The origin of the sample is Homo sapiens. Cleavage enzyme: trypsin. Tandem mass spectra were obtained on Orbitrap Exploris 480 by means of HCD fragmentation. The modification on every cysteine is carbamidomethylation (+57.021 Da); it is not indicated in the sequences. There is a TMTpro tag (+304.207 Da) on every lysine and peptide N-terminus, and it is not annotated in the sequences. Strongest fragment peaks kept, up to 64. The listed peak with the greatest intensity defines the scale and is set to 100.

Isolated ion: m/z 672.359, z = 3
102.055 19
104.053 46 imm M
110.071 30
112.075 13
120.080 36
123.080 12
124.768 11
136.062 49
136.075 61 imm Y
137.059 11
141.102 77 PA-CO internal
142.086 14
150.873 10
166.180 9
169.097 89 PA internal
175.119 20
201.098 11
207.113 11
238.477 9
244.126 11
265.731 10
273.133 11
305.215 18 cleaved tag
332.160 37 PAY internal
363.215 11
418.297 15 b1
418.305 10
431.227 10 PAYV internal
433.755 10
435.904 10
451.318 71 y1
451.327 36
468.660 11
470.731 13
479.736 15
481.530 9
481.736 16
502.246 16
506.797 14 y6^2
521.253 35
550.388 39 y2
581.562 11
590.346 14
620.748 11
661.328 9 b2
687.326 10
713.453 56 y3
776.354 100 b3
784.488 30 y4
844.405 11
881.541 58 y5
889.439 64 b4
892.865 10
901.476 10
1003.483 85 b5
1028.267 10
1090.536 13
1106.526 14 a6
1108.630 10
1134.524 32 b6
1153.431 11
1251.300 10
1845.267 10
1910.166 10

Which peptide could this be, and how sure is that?
LY[Phospho]DLNMPAYVK
Chance of being right: 0.99